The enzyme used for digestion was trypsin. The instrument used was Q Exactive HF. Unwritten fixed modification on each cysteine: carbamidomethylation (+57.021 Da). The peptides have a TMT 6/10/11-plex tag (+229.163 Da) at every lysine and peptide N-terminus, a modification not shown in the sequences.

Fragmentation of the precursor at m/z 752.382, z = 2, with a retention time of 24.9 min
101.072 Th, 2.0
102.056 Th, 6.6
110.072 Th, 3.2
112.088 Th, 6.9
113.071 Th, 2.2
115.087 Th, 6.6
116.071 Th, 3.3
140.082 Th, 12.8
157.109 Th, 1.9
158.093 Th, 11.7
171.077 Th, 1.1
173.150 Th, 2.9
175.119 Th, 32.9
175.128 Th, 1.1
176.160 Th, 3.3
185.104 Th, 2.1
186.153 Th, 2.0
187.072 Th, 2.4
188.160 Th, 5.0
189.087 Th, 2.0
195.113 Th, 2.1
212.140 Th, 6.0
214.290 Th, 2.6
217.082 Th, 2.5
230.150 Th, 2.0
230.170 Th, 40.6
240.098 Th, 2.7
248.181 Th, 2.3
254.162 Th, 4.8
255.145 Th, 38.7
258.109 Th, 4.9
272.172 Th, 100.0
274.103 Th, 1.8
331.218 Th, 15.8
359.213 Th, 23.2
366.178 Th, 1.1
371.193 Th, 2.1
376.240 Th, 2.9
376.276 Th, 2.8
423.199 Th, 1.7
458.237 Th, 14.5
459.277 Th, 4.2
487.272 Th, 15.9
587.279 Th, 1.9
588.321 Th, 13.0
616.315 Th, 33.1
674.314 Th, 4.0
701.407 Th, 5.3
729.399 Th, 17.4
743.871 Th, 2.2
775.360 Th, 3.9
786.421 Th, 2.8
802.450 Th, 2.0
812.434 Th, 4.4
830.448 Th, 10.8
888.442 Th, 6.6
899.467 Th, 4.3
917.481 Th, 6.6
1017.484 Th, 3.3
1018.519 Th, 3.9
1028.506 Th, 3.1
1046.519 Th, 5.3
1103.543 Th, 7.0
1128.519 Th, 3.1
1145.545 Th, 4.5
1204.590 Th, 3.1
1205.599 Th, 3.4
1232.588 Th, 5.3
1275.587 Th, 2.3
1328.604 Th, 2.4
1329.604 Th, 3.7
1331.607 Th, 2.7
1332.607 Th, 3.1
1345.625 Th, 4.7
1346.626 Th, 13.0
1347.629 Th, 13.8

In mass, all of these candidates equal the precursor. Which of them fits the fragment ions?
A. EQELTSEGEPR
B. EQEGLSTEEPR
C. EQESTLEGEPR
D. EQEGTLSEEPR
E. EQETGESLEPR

EQELTSEGEPR, choice A.

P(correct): 99%
What each peak is: imm(Q) at 101.072, imm(E) at 102.056, imm(R-NH3) at 112.088, y1-H2O at 157.109, y1-NH3 at 158.093, TS-H2O internal at 171.077, y1 at 175.119, EG internal at 187.072, TS internal at 189.087, SE internal at 217.082, whole tag at 230.170, QE-H2O internal at 240.098, y2-H2O at 254.162, y2-NH3 at 255.145, QE internal at 258.109, y2 at 272.172, SEG internal at 274.103, a1 at 331.218, b1 at 359.213, QEL internal at 371.193, y4 at 458.237, a2 at 459.277, b2 at 487.272, y5 at 587.279, a3 at 588.321, b3 at 616.315, y6 at 674.314, a4 at 701.407, b4 at 729.399, parent-NH3²⁺ at 743.871, y7 at 775.360, a5 at 802.450, b5-H2O at 812.434, b5 at 830.448, y8 at 888.442, b6-H2O at 899.467, b6 at 917.481, y9 at 1017.484, b7-H2O at 1028.506, b7 at 1046.519, b8 at 1103.543, y10-NH3 at 1128.519, y10 at 1145.545, a9 at 1204.590, a9+i at 1205.599, b9 at 1232.588